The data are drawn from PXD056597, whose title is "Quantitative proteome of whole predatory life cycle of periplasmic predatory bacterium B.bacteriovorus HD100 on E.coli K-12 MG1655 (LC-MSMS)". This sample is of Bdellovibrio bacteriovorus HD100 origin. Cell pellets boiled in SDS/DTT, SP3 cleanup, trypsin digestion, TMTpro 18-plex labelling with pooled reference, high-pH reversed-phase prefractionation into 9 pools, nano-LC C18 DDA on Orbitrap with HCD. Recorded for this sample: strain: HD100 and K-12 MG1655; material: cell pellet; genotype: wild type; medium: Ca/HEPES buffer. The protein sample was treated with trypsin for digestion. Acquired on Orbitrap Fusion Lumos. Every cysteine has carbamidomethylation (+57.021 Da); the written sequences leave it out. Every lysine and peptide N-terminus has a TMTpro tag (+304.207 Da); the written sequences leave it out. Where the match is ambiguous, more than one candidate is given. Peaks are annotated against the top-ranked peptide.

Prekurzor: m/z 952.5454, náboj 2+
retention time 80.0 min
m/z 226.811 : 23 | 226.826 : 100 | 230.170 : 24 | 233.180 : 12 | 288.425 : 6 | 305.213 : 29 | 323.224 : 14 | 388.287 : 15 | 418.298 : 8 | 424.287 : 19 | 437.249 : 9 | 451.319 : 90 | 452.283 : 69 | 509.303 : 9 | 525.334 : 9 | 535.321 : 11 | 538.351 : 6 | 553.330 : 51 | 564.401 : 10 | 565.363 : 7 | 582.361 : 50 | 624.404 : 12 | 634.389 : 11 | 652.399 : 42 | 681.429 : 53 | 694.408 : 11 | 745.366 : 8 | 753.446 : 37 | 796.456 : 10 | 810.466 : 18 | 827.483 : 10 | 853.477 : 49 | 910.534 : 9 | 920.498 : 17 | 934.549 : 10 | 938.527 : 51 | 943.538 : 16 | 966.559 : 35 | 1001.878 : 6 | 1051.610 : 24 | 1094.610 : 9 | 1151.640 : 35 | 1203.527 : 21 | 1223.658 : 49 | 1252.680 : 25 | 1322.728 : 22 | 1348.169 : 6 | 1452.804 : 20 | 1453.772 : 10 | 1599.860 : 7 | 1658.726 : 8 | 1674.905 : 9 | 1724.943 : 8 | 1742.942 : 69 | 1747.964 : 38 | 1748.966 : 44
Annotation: cleaved tag (305.21); a1 (424.29); y1 (451.32); b1 (452.28); a2 (525.33); b2-H2O (535.32); b2 (553.33); y2 (582.36); a3 (624.40); b3-H2O (634.39); b3 (652.40); y3 (681.43); b4 (753.45); y4 (796.46); b5 (810.47); y5 (853.48); a6 (910.53); b6 (938.53); precursor-H2O 2+ (943.54); y6 (966.56); b7 (1051.61); y7 (1094.61); y8 (1151.64); b9 (1223.66); y9 (1252.68); b10 (1322.73); y11 (1452.80); b11 (1453.77)
Proposed sequence: FTVTGQLGDVMK, probability 99%
Elemental formula: C73[13C]14H144N16[15N]4O24S
Theoretical neutral mass: 1903.0734 Da
Precursor error: +1.5 ppm
Backbone bonds with an ion: 11 of 11
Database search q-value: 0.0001
From protein: Lon protease (lon, Q6MH16)
Taxon: Bdellovibrio bacteriovorus
Precursor neutral mass: 1903.076 Da
Order not fixed by the main ion series: none